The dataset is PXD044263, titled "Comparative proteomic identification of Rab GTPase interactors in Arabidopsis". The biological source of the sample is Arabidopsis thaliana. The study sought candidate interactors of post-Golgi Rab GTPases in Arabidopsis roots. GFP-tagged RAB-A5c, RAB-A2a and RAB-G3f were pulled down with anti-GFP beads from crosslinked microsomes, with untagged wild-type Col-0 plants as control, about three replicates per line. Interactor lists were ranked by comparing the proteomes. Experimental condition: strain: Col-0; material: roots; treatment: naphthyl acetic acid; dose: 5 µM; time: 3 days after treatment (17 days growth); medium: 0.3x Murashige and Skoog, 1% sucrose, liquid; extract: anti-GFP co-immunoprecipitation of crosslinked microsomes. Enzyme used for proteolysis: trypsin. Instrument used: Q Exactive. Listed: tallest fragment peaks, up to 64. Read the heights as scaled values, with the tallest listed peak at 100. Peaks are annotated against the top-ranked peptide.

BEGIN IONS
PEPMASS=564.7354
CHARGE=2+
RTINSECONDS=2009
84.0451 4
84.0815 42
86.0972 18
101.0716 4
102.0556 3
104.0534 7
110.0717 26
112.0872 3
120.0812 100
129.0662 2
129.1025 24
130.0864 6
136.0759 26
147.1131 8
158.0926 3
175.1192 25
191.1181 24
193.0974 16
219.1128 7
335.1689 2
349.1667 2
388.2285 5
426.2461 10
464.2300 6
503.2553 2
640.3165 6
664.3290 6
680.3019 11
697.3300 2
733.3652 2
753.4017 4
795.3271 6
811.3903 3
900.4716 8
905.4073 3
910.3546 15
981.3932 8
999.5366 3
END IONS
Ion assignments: 120.0812 imm(F) | 175.1192 y1 | 191.1181 a2 | 910.3546 y8 | 680.3019 y6 | 981.3932 y9 | 219.1128 b2 | 104.0534 imm(M) | 795.3271 y7 | 464.2300 y4 | 84.0451 imm(E-18) | 112.0872 imm(R-17) | 158.0926 y1-17 | 102.0556 imm(E)
Potential peptides:
#1 FADDSESAMR (prob. 0.99)
Mass error: +0.8 ppm
Bond coverage: 6 of 9
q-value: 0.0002
Stretches of unproven order: S5-E6, S7-M9